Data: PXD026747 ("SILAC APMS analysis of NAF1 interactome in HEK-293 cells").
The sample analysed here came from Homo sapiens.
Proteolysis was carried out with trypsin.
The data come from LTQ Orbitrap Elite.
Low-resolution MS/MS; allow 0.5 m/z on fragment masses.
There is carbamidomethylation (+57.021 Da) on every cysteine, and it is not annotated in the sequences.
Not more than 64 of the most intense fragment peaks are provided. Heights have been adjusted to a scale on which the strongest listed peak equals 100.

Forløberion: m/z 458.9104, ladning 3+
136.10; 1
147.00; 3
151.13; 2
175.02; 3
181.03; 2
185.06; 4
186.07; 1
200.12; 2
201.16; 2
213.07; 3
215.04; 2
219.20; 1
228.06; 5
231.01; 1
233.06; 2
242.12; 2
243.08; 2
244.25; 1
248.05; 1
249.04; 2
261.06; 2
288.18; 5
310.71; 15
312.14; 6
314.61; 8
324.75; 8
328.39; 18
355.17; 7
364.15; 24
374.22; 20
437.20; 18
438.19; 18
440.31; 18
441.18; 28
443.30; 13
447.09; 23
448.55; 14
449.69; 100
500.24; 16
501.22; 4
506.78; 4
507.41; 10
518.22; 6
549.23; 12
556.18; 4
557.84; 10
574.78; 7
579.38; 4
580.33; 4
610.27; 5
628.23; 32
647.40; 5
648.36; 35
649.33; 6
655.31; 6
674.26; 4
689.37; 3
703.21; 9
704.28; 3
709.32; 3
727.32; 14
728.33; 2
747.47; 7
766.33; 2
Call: K[+4.0251]FGDPVVQSDM[+15.9949]K[+4.0251] 60% or something else 40%
Interpreted peaks: 151.13 y1 | 500.24 y4 | 628.23 y5 | 314.61 y5^2+ | 727.32 y6 | 364.15 y6^2+ | 549.23 b5 | 648.36 b6 | 324.75 b6^2+ | 747.47 b7 | 374.22 b7^2+ | 438.19 b8^2+ | 610.27 y5-H2O | 709.32 y6-H2O | 501.22 y4 M+1 | 649.33 b6 M+1 | 728.33 y6 M+1